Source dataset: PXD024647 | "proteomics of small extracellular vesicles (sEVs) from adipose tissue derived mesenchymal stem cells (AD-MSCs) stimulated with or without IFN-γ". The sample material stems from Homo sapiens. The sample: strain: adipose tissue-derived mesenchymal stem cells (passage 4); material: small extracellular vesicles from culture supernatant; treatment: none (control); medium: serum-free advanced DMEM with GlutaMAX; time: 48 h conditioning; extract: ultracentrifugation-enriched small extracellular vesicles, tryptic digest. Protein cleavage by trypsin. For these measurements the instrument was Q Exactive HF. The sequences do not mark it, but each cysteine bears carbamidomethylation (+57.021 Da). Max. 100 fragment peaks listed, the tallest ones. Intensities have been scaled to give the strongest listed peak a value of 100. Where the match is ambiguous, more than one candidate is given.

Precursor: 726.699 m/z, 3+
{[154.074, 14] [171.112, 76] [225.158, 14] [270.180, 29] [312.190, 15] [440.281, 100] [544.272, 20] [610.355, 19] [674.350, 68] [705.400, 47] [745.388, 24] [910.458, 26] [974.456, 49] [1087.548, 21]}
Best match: VAVVQHAPSESVDNASM[Oxidation]PPVK (confidence 90%)
Mods: oxidation on M17 | Calculated mass: 2177.0787 Da | Bonds covered: 7 of 20 | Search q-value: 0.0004 | Protein: Collagen alpha-3(VI) chain (COL6A3, P12111) | Location: 2664-2684 | Measured neutral mass: 2177.075 Da | Order not shown by the fragments: V1-A2, V4-A7, P8-V12, D13-N14, S16-M17, P18-K21
Marked peaks: y4 (440.281) | y6 (674.350) | y7 (745.388) | y9 (974.456) | b2 (171.112) | b3 (270.180) | b7 (705.400) | y6-64 (610.355) | y9-64 (910.458) | b11-18 (1087.548) | b11-18^2+ (544.272)